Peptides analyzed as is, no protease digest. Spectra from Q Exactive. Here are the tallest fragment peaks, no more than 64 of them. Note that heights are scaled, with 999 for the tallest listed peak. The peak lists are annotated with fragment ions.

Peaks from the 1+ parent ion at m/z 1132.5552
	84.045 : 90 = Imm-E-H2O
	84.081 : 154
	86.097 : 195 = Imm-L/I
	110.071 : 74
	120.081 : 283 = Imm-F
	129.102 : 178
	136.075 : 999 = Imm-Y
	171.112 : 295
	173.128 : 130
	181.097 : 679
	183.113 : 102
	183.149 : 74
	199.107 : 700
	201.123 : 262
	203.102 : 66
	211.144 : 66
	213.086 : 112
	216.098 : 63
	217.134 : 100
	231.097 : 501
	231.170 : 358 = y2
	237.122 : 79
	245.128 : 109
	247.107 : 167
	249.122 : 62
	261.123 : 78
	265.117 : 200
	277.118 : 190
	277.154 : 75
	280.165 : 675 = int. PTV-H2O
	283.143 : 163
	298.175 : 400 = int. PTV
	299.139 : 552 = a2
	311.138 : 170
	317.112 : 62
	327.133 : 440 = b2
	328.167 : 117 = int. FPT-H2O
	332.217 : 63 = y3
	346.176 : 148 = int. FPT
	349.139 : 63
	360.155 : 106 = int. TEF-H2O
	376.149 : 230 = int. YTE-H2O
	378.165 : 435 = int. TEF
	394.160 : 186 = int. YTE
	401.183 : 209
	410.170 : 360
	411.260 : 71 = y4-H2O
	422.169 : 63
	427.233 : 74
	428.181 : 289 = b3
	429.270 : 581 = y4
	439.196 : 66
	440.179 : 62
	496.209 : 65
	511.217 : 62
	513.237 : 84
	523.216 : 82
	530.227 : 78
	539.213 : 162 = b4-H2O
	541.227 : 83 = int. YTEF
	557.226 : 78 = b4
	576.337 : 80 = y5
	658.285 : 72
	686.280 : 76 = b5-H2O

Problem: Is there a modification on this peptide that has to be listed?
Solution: None to report.

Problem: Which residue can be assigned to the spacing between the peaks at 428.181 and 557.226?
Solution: The difference is 129.045, which corresponds to glutamate (E), residue mass 129.043.

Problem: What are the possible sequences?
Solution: YYTEFPTVL
Match confidence: 99%

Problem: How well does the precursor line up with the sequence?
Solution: The error is -0.8 ppm relative to the theoretical m/z of 1132.5561.